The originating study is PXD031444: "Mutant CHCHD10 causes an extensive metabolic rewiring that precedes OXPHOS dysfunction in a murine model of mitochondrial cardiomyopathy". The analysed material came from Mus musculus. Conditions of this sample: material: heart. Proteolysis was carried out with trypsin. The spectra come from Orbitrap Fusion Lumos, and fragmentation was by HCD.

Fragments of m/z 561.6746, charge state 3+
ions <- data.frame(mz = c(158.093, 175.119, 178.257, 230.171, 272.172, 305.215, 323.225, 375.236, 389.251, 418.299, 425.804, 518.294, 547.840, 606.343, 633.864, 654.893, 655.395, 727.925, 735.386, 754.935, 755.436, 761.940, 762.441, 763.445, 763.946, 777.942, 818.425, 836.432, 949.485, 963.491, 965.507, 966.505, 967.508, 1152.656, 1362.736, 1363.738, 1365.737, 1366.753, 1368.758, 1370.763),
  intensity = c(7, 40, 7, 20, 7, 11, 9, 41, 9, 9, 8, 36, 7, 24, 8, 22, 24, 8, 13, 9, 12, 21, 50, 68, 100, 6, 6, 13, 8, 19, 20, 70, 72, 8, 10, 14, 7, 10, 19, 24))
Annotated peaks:
y1	175.119
y3	375.236
b1	418.299
b2(2+)	425.804
b6(2+)	654.893
y1-NH3	158.093
intact tag	305.215
b6(2+)+i	655.395
Putative peptide: (tmtpro)-IK(tmtpro)QSQDLSR (almost certain, 98%)
Modifications: a TMTpro tag on the N-terminus and a TMTpro tag on K2 | Formula: C60[13C]14H129N17[15N]4O22 | Calculated mass: 1681.9972 Da | Bond coverage: 4 of 8 | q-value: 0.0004 | Protein: Mitochondrial fission regulator 1-like (Mtfr1l, Q9CWE0) | Protein positions: 249-257 | Protein's organism: Mus musculus